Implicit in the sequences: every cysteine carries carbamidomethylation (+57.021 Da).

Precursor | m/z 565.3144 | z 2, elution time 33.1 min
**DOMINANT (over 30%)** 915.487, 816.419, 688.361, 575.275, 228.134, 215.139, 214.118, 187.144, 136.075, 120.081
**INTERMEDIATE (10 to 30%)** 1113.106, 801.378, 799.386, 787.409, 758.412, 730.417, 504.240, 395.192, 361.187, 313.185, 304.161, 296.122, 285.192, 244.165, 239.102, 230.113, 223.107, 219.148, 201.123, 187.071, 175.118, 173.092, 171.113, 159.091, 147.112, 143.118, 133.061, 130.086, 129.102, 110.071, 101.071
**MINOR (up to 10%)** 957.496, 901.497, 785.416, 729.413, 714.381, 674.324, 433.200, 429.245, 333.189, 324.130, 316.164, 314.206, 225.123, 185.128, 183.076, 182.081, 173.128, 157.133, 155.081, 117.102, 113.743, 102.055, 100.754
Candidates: {"TIVQLAAEER": "99%"}
Error: +0.3 ppm; Share of listed intensity explained: 40%; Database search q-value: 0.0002; Protein match: Probable conserved transmembrane protein (Rv2732c, O33237); Species: Mycobacterium tuberculosis; Neutral mass: 1128.614 Da
Assigned peaks: imm(Q) = 101.071, imm(E) = 102.055, y1+ = 175.118, a2+ = 187.144, b2+ = 215.139, y2+ = 304.161, internal-QLA = 313.185, b3+ = 314.206, y3+ = 433.200, y4+ = 504.240, y5+ = 575.275, y6+ = 688.361, y7-NH3+ = 799.386, y7+ = 816.419, y8+ = 915.487

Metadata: Species in the dataset: Homo sapiens and Mycobacterium tuberculosis H37Rv. Experimental condition: material: exhaled breath condensate; extract: total protein, trypsin digest. Peptides were generated by digestion with trypsin. The mass spectrometer used for acquisition was Q Exactive HF-X.